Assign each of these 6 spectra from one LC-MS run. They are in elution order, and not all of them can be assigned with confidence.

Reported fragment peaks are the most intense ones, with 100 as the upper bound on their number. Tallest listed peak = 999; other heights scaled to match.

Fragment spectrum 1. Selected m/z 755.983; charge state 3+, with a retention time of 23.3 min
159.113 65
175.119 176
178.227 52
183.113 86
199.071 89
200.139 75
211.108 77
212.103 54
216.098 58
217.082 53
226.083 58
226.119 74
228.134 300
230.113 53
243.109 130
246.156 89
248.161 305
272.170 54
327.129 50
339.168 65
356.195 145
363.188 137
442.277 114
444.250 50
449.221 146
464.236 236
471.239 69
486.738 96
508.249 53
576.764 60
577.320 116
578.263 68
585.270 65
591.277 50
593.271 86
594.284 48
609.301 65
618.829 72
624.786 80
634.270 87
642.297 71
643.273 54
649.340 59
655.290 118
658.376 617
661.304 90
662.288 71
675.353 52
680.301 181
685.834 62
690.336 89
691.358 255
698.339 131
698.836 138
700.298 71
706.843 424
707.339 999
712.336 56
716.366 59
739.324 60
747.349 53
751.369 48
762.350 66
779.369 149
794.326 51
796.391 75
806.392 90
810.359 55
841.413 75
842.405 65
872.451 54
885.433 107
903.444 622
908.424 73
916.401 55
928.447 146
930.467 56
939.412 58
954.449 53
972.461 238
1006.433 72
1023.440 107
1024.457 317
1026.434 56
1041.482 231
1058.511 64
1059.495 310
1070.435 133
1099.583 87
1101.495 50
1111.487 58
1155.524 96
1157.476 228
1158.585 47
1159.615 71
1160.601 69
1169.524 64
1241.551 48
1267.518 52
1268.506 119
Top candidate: RASYDSVEDSSESENS[Phospho]PVAR isolated at M+1 (weak, 55%); or RASYDSVEDSSES[Phospho]ENSPVAR isolated at M+1 (very weak, 15%); or RASYDSVEDS[Phospho]SESENSPVAR isolated at M+1 (very weak, 10%); or RASYDSVEDSS[Phospho]ESENSPVAR isolated at M+1 (very weak, 5%)
Interpreted peaks (best match): 175.119 = y1, 246.156 = y2, 442.277 = y4, 593.271 = b5, 662.288 = b6-18, 680.301 = b6, 762.350 = b7-17, 779.369 = b7, 841.413 = y8-98, 1023.440 = b9

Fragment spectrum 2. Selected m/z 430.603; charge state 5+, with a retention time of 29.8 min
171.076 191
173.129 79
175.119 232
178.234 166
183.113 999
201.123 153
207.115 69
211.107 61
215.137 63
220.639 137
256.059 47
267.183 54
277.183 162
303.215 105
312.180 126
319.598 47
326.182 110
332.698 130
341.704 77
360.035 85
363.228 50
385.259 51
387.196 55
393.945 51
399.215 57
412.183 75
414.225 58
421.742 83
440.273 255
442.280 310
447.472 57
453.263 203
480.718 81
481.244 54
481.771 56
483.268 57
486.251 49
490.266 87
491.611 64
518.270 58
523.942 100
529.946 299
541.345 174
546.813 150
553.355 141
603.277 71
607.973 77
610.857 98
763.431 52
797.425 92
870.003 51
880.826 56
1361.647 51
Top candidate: EVSM[Oxidation]DDHKLS[Phospho]LDELHRK isolated at M+1 (strong, 85%)
Interpreted peaks: 201.123 = a2, 211.107 = b2-18, 220.639 = y3^2+, 277.183 = y4^2+, 303.215 = y2, 332.698 = y5-18^2+, 341.704 = y5^2+, 399.215 = y6^2+, 440.273 = y3, 490.266 = y8-98^2+, 546.813 = y9-98^2+, 553.355 = y4, 610.857 = y10-98^2+, 797.425 = y6

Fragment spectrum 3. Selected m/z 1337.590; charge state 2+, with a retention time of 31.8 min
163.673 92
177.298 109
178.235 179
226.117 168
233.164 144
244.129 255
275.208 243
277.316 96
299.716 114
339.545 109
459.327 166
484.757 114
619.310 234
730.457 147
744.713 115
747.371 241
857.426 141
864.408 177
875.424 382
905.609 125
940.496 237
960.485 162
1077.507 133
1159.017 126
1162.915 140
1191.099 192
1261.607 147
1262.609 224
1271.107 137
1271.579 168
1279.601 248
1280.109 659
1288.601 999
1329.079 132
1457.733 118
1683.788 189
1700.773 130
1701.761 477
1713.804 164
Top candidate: FIDKDQQPS[Phospho]GSEGEDDDAEAALKK isolated at M+1 (weak, 55%); or FIDKDQQPSGS[Phospho]EGEDDDAEAALKK isolated at M+1 (very weak, 35%)
Interpreted peaks (best match): 233.164 = a2, 275.208 = y2, 459.327 = y4, 619.310 = b5, 730.457 = y7, 747.371 = b6, 857.426 = b7-18, 875.424 = b7, 960.485 = y9, 1261.607 = y12, 1262.609 = y12 13C, 1700.773 = y17-98

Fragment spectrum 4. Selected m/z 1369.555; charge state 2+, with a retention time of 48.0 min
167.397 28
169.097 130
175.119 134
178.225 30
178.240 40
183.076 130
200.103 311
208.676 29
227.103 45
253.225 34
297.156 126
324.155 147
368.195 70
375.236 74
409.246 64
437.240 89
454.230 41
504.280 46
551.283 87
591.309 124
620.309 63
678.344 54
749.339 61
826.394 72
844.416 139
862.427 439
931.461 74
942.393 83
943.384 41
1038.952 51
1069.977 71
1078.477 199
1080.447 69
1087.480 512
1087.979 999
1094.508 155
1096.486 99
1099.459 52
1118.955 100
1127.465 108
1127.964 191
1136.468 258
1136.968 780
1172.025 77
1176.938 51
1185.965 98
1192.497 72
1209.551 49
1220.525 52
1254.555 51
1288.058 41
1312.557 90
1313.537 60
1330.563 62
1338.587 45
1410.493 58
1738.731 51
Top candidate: AQPAPPELNS[Phospho]ESEDYS[Phospho]PSSSETVR isolated at M+1 (weak, 45%); or AQPAPPELNSES[Phospho]EDYS[Phospho]PSSSETVR isolated at M+1 (weak, 45%)
Interpreted peaks (best match): 175.119 = y1, 183.076 = b2-17, 200.103 = b2, 297.156 = b3, 324.155 = internal PPE, 368.195 = b4, 375.236 = y3, 437.240 = internal PPEL, 454.230 = internal PELN, 504.280 = y4, 551.283 = internal PPELN, 591.309 = y5, 678.344 = y6, 844.416 = y8-18, 862.427 = y8, 931.461 = y9-98, 1094.508 = y10-98, 1136.468 = y20-98^2+, 1136.968 = y20-98^2+ 13C, 1176.938 = y20-17^2+, 1192.497 = y10, 1209.551 = y11-98, 1220.525 = y22-98^2+, 1338.587 = y12-98

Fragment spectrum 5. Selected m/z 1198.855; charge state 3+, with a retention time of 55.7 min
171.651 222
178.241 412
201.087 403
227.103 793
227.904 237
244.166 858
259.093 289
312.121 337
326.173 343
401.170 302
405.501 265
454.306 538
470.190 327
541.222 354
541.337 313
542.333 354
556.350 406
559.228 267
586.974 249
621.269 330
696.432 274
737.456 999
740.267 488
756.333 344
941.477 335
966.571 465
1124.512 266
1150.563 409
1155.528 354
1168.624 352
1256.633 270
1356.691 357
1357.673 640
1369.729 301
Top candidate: AEEAASASADGDPS[Phospho]GEEEEPEVTSSDTGAPVSPLPK isolated at M+1 (weak, 45%); or AEEAASAS[Phospho]ADGDPSGEEEEPEVTSSDTGAPVSPLPK isolated at M+1 (very weak, 25%); or AEEAAS[Phospho]ASADGDPSGEEEEPEVTSSDTGAPVSPLPK isolated at M+1 (very weak, 20%)
Interpreted peaks (best match): 201.087 = b2, 227.103 = internal EP, 244.166 = y2, 259.093 = internal EE, 312.121 = b3-18, 326.173 = internal PEV, 401.170 = b4, 454.306 = y4, 541.222 = b6-18, 541.337 = y5, 559.228 = b6, 737.456 = y7, 966.571 = y10, 1168.624 = y12, 1356.691 = y14

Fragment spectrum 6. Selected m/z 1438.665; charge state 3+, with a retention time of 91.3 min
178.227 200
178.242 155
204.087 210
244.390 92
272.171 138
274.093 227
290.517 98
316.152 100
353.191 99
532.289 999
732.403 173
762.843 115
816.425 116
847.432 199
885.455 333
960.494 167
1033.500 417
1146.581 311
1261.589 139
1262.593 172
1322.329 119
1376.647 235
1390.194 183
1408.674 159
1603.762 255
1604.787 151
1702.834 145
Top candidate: DSILHLHS[Phospho]PTQVDSGITDN[Deamidated]GGGTLDVNIDDIGEDTVPYPR (moderate, 70%); or DSILHLHS[Phospho]PTQ[Deamidated]VDSGITDNGGGTLDVNIDDIGEDTVPYPR (very weak, 10%); or DSILHLHS[Phospho]PTQVDSGITDNGGGTLDVNIDDIGEDTVPYPR isolated at M+1 (very weak, 10%)
Interpreted peaks (best match): 272.171 = y2, 316.152 = b3, 532.289 = y4, 732.403 = y6, 816.425 = b7, 847.432 = y7, 885.455 = b8-98, 1033.500 = y9, 1146.581 = y10, 1261.589 = y11, 1262.593 = y11 13C, 1376.647 = y12, 1408.674 = b12, 1603.762 = y14, 1702.834 = y15

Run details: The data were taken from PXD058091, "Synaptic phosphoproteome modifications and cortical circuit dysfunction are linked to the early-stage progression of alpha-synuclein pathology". The sample derives from Mus musculus. Conditions of this sample: strain: C57; material: sensorimotor cortex homogenate; treatment: monomeric alpha-synuclein (control); time: 3 months post-injection; extract: phosphopeptide enrichment (PolyMAC). Peptides were generated by digestion with trypsin. Spectra from Orbitrap Fusion Lumos, fragmentation method HCD.